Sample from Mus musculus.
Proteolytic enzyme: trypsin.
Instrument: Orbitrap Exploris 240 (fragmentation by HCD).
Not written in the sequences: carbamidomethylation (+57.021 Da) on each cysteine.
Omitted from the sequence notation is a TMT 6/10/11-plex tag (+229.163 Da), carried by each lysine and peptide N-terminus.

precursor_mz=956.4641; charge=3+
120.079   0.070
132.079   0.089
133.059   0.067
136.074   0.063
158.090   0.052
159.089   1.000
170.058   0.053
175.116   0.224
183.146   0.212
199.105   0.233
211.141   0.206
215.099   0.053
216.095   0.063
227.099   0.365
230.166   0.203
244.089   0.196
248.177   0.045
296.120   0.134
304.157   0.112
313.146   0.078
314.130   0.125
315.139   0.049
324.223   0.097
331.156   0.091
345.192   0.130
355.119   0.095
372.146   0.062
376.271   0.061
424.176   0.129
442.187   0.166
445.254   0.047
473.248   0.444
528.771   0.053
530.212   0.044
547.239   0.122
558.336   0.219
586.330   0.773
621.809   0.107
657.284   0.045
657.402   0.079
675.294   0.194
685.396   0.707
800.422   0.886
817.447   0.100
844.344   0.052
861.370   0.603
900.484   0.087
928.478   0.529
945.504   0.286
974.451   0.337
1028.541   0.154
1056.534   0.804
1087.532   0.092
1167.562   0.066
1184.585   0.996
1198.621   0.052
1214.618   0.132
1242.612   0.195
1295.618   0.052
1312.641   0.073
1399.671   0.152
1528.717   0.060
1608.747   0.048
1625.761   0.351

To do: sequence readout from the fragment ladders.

Neutral precursor mass: 2866.370 Da, from m/z 956.4641 at charge 3+.

y series, C-terminal end first, starting from the mass of water plus a proton (19.018):
y1 175.116: +156.098 = R
y2 304.157: +129.041 = E
y4 547.239: +243.082 = perhaps D + Q, or E + N, or G + W (order unknown)
y5 675.294: +128.055 = Q
y6 861.370: +186.076 = W
y7 974.451: +113.081 = L/I
y8 1087.532: +113.081 = L/I
y9 1184.585: +97.053 = P
y10 1312.641: +128.056 = Q
y11 1399.671: +87.030 = S
y12 1528.717: +129.046 = E
y13 1625.761: +97.044 = P
Remainder from the last y ion to MH+: 1241.62 = a gap, not read here

The b ladder begins at 1.007 (a proton) and is read from the N-terminus:
b1 345.192: +344.185 = D with the terminal +229.16
b2 473.248: +128.056 = Q
b3 586.330: +113.082 = L/I
b4 685.396: +99.066 = V
b5 800.422: +115.026 = D
b6 928.478: +128.056 = Q
b7 1056.534: +128.056 = Q
b8 1242.612: +186.078 = W

From these steps alone: DQLVDQQWPESQPLLWQ<gap 243.082>ER. Mass does not tell L from I, so L stands for either.

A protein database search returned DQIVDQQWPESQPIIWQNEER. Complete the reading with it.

The gap of 243.082 is NE, calculated 243.086.
Total: 2866.409 Da calculated, 2866.370 Da from the precursor.

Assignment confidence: 99%
Interpreted peaks: {"y1": 175.116, "y2": 304.157, "y4": 547.239, "y5": 675.294, "y6": 861.370, "y7": 974.451, "y8": 1087.532, "y9": 1184.585, "y10": 1312.641, "y11": 1399.671, "y12": 1528.717, "y13": 1625.761, "b1": 345.192, "b2": 473.248, "b3": 586.330, "b4": 685.396, "b5": 800.422, "b6": 928.478, "b7": 1056.534, "b8": 1242.612, "y1-NH3": 158.090, "y4-NH3": 530.212, "y5-H2O": 657.284, "y6-NH3": 844.344, "y9-NH3": 1167.562, "y10-NH3": 1295.618, "y13-NH3": 1608.747, "a2": 445.254, "a3": 558.336, "a4": 657.402, "a6": 900.484, "a7": 1028.541, "a8": 1214.618, "int PI-CO": 183.146, "int PE-CO": 199.105, "int PI": 211.141, "int VD": 215.099, "int SQ": 216.095, "int PE": 227.099, "int DQ": 244.089, "int PES-H2O": 296.120, "int SQP": 313.146, "int PES": 314.130, "int QW": 315.139, "int PII": 324.223, "int DQQ": 372.146, "int PESQ": 442.187, "imm W": 159.089, "cleaved tag": 230.166}